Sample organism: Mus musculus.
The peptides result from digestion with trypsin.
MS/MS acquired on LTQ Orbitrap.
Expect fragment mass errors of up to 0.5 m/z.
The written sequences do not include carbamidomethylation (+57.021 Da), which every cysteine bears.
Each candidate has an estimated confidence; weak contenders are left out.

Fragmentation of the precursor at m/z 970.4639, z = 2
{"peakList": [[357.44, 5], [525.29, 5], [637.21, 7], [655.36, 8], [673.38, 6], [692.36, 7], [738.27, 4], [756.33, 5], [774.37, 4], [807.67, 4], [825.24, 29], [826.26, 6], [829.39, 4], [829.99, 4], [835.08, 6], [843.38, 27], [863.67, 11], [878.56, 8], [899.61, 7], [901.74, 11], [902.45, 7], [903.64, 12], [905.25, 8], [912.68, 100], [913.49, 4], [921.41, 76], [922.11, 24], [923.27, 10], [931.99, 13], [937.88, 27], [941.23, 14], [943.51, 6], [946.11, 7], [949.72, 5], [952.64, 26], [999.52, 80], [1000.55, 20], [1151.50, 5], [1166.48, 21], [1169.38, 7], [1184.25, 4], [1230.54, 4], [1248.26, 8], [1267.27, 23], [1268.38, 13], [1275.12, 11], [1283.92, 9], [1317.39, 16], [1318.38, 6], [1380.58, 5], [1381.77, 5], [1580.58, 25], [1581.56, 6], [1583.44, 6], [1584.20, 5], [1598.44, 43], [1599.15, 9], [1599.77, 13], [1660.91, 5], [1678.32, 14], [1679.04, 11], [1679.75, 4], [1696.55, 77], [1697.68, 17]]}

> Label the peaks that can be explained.
- 525.29: y5
- 692.36: y6 +S[+79.9663]
- 902.45: y8 +PL
- 999.52: y9 +P
- 1166.48: y10 +S[+79.9663]
- 1267.27: y11 +T
- 1380.58: y12 +I
- 673.38: b8
- 774.37: b9 +T
- 941.23: b10 +S[+79.9663]
- 1248.26: b13 +PPL
- 1583.44: b16 +S[+79.9663]PA
- 1696.55: b17 +L
- 1169.38: y11-98
- 829.39: y17-98^2
- 655.36: b8-18
- 756.33: b9-18
- 843.38: b10-98
- 1230.54: b13-18
- 1317.39: b14-98
- 1598.44: b17-98
- 921.41: precursor-98^2
- 1000.55: y9 M+1
- 1268.38: y11 M+1
- 1318.38: b14-98 M+1
- 1381.77: y12 M+1
- 1697.68: b17 M+1

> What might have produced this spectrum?
ALSSGGSITS[+79.9663]PPLS[+79.9663]PALPK 99%

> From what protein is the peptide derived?
GRB10-interacting GYF protein 2 (Gigyf2, Q6Y7W8), residues 17 to 35.